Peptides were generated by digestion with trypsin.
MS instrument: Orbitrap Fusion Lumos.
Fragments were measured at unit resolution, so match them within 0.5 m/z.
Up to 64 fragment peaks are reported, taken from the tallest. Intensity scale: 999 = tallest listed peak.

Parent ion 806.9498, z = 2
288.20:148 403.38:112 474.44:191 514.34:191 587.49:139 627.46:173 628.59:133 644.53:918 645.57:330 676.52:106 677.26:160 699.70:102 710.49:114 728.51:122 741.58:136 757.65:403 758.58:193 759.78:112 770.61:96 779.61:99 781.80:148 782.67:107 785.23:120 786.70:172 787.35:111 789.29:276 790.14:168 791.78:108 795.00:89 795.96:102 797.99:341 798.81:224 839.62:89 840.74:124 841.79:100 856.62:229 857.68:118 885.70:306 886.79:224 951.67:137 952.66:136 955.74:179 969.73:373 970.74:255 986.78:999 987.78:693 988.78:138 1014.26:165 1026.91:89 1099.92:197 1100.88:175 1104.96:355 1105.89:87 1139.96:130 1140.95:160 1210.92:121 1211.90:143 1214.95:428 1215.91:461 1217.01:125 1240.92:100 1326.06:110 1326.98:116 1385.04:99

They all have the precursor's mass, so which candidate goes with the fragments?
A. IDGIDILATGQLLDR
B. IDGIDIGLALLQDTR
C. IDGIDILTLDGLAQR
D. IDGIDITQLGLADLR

D: IDGIDITQLGLADLR.

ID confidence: secure
Peak identities:
986.78: y9
644.53: y6
987.78: y9 13C
1214.95: y11
757.65: y7
969.73: b9
797.99: prec-H2O 2+
645.57: y6 13C
885.70: y8
970.74: b9 13C
856.62: b8
886.79: y8 13C
1099.92: y10
758.58: y7 13C
514.34: b5
474.44: y4
1100.88: y10 13C
627.46: b6
587.49: y5
951.67: b9-H2O
728.51: b7
1210.92: b12
857.68: b8 13C
710.49: b7-H2O
403.38: y3
1385.04: y13
839.62: b8-NH3